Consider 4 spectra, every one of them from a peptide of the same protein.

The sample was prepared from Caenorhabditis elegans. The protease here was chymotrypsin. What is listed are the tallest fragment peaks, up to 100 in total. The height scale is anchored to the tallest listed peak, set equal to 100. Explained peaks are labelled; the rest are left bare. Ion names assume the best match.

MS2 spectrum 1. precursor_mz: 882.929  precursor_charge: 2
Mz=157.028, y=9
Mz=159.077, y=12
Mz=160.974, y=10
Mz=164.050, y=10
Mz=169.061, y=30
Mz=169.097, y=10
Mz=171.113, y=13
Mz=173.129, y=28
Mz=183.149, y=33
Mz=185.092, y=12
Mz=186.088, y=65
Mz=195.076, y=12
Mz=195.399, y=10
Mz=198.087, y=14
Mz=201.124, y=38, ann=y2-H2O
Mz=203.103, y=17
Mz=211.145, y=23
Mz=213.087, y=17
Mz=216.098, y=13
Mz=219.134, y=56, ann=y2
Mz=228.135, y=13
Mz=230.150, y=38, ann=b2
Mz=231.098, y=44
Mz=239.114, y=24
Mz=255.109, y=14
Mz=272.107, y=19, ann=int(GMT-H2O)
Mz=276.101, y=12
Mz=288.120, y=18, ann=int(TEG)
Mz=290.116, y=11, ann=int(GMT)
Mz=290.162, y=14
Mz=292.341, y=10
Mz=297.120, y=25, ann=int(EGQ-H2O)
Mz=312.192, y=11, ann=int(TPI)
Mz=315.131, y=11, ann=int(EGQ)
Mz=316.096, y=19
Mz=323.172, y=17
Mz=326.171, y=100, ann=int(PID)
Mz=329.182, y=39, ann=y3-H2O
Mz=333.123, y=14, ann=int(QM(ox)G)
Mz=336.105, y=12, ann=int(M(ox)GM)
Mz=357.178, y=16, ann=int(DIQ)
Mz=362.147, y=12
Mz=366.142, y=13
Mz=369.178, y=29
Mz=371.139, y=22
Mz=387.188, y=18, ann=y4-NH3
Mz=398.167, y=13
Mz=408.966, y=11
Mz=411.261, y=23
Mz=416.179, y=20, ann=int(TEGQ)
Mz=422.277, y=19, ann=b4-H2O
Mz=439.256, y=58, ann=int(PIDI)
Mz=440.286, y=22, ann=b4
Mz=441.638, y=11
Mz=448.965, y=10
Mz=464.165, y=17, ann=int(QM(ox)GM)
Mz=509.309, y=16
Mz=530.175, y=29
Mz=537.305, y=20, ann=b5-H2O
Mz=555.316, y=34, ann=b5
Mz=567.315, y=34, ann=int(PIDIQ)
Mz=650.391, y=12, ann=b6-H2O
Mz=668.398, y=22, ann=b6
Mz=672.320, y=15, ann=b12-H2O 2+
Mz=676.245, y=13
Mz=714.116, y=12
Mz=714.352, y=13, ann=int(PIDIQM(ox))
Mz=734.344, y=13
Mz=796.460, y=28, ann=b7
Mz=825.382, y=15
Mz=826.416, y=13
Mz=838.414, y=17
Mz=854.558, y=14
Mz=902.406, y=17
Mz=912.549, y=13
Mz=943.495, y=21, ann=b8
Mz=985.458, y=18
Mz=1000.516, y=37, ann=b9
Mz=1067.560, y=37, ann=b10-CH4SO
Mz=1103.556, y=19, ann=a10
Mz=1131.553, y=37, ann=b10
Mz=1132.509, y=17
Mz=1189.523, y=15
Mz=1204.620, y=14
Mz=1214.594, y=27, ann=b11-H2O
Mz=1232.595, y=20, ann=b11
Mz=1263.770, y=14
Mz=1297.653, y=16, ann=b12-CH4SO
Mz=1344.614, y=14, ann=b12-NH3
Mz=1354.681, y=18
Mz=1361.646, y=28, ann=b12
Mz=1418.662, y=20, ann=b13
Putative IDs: {"KTPIDIQM(ox)GMTEGQSL": "99%"}

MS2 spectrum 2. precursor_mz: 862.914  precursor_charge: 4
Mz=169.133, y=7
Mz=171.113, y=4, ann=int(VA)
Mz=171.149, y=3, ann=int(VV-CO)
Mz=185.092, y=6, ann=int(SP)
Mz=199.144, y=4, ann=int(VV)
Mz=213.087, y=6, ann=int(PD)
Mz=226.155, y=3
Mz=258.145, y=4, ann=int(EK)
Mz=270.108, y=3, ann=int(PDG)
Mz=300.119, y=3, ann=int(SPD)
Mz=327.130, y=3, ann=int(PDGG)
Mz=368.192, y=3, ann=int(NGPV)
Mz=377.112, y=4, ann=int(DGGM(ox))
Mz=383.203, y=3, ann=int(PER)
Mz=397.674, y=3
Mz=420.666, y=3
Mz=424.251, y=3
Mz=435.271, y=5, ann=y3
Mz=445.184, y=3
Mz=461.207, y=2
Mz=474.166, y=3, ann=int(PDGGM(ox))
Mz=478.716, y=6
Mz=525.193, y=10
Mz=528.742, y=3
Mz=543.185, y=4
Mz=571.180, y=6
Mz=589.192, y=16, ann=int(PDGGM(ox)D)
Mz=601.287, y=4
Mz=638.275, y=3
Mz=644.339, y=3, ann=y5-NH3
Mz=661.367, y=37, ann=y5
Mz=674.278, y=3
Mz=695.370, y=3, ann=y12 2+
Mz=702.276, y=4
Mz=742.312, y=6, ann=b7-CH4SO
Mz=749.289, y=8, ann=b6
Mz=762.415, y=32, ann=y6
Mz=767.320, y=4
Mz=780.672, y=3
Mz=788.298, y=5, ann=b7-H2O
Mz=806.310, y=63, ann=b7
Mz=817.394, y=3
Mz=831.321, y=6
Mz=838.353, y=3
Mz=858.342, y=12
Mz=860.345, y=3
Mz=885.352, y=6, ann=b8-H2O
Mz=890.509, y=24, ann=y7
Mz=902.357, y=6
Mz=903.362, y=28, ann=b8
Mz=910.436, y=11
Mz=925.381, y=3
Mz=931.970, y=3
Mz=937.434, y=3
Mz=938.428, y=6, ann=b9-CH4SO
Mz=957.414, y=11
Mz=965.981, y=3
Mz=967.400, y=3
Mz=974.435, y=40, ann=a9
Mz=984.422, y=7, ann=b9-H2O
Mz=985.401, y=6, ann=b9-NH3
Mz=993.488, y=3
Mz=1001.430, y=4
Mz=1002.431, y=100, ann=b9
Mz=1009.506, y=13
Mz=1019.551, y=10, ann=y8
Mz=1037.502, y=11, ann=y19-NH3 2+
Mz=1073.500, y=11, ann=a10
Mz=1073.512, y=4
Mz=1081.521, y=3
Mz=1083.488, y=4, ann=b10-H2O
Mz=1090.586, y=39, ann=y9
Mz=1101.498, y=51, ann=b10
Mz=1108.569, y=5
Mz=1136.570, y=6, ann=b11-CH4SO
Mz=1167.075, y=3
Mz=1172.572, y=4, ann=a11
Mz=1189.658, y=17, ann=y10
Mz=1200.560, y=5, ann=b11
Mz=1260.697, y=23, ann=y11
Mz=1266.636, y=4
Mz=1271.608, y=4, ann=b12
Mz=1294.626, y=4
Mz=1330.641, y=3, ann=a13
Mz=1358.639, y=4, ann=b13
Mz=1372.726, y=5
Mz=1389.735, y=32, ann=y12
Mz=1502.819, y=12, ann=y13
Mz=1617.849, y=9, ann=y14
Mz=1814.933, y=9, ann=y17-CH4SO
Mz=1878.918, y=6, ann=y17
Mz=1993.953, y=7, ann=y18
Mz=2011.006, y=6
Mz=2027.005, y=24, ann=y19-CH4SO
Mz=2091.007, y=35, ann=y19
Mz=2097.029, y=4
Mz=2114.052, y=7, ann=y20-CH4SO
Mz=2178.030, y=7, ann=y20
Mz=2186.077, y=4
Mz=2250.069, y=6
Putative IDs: {"M(ox)DRESNGPVVVASPDGGM(ox)DIEAVAEKTPERIF": "99%"}

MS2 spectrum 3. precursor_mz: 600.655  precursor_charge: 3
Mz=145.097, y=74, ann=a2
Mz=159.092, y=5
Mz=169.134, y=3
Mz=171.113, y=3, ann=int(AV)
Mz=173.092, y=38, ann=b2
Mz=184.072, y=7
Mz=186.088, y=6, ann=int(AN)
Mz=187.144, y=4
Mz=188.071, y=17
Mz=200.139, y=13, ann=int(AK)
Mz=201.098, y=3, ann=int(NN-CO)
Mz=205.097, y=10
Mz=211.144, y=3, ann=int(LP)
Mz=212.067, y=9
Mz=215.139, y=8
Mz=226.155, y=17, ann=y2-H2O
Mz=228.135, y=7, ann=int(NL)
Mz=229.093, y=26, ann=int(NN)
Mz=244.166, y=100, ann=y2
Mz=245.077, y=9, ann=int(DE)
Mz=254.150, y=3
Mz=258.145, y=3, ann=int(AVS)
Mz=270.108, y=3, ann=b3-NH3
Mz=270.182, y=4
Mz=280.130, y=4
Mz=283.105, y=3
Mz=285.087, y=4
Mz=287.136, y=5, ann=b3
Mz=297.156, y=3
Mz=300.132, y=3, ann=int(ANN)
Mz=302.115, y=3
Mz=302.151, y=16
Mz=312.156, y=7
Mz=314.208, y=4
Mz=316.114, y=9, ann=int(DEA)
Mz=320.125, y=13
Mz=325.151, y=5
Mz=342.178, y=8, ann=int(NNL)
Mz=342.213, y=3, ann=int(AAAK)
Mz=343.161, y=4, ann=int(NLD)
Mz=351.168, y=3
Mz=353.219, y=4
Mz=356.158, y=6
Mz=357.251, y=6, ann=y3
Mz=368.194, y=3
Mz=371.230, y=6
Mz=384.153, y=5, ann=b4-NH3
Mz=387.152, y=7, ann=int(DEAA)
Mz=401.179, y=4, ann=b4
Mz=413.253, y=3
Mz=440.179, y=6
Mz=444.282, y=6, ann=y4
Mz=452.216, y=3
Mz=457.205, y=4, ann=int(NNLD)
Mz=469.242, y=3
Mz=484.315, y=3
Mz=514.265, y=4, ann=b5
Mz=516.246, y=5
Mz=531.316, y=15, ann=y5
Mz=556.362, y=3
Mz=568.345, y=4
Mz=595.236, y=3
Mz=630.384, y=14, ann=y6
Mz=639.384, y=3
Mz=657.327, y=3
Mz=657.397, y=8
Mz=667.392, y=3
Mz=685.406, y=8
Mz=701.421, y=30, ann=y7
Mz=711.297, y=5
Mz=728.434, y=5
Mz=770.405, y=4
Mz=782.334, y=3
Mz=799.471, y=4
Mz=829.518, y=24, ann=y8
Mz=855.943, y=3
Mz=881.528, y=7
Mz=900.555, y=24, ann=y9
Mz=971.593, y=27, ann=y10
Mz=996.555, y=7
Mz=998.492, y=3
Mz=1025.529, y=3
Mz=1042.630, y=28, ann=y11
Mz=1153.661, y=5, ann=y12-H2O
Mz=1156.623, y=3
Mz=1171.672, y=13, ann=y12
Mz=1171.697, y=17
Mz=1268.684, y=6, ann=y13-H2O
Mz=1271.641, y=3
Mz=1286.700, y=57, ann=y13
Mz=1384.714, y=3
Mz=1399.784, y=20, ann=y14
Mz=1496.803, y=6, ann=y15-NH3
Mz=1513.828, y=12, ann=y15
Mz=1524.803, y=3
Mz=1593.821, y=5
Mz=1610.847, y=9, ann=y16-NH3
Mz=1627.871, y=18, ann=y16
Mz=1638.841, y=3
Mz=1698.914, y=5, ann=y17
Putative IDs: {"TANNLDEAAAKAVSSLPK": "99%"}

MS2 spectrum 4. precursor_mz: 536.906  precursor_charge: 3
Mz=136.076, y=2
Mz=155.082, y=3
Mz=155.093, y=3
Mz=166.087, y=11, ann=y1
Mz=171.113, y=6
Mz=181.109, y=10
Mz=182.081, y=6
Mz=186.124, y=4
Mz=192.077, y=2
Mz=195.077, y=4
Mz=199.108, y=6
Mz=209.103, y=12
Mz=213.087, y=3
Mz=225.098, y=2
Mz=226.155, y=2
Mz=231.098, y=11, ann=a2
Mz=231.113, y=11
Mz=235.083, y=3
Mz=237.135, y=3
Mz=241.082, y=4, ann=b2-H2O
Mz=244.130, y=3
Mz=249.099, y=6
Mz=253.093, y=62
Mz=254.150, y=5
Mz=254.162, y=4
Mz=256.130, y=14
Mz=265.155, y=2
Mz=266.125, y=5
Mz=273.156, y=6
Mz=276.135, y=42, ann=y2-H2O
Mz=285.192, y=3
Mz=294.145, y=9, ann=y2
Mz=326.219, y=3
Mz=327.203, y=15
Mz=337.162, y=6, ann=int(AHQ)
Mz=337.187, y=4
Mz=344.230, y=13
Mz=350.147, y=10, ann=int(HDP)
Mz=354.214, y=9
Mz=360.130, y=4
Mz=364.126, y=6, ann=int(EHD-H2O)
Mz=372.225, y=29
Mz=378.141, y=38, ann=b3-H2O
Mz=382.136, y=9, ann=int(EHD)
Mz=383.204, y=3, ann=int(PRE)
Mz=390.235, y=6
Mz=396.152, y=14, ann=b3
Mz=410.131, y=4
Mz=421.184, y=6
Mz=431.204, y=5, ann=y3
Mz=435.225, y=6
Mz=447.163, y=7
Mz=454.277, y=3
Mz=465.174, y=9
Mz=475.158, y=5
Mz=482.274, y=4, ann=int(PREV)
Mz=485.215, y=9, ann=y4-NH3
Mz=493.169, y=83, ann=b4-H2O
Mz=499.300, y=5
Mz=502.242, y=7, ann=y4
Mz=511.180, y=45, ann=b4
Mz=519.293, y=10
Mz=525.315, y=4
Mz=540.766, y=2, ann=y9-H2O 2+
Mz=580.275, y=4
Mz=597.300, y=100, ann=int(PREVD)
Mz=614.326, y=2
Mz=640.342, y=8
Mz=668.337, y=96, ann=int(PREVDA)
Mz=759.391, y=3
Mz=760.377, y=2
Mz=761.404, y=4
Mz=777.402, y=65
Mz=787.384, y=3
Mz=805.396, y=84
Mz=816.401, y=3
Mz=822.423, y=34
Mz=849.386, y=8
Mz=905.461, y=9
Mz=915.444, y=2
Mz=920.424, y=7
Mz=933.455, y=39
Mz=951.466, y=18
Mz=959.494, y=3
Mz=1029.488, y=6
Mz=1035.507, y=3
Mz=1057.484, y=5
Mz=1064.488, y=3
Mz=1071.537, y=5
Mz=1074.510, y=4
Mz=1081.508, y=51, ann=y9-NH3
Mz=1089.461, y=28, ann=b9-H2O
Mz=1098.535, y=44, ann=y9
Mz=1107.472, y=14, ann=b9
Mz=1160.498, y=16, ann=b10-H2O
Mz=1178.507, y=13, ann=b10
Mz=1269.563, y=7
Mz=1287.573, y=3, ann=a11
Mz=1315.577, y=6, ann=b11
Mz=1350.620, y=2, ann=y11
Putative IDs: {"EEHDPREVDAHQF": "98%"}

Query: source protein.
Succinate--CoA ligase [GDP-forming] subunit beta, mitochondrial (sucg-1, P53589).

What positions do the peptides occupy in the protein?
MDRESNGPVVVASPDGGMDIEAVAEKTPERIF (142-173), KTPIDIQMGMTEGQSL (174-189), EEHDPREVDAHQF (264-276), TANNLDEAAAKAVSSLPK (398-415).

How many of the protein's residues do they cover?
In residues: 79 of 415, or 19%.